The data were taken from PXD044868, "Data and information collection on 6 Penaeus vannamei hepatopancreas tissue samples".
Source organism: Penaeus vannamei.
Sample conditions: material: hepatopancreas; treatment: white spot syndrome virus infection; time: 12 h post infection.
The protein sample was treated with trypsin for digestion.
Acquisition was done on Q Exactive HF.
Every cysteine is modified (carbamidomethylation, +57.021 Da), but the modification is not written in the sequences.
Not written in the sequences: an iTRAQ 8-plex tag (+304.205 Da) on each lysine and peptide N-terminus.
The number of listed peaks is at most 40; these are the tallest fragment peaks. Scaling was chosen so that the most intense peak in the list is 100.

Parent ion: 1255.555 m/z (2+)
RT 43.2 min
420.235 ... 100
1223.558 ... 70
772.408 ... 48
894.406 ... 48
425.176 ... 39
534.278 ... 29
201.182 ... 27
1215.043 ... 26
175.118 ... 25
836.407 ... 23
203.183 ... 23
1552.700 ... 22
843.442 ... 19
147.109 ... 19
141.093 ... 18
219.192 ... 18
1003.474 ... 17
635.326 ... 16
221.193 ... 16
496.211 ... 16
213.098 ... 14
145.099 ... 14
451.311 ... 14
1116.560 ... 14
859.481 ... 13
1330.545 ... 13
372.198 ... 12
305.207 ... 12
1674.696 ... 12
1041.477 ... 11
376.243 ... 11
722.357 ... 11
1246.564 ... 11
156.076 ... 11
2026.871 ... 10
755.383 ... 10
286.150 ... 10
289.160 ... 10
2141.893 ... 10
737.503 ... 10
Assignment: DNTSGDFCELCAPGFVM(ox)NR
Confidence: 98%
Alternatives: none in contention
Mods: oxidation on M17
Molecular formula: C97[13C]7H160N29[15N]O36S3
Monoisotopic mass: 2509.0979 Da
Cleavages seen: 10 of 18
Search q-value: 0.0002
Protein match: Putative basement membrane-specific heparan sulfate proteoglycan core protein isoform X11 (C7M84_005268, A0A3R7SUV3)
Protein's organism: Penaeus vannamei
Observed mass: 2509.095 Da
Order not fixed by the main ion series: G5-D6, C8-E9, L10-A12, P13-M17
Explained peaks:
175.118  y1
289.160  y2
372.198  y3-CH4SO
420.235  b1
534.278  b2
635.326  b3
722.357  b4
772.408  y7-CH4SO
836.407  y7
843.442  y8-CH4SO
894.406  b6
1003.474  y9-CH4SO
1041.477  b7
1116.560  y10-CH4SO
1223.558  precursor-CH4SO^2
1330.545  b9
1552.700  y13-CH4SO
1674.696  b12
2026.871  y18-CH4SO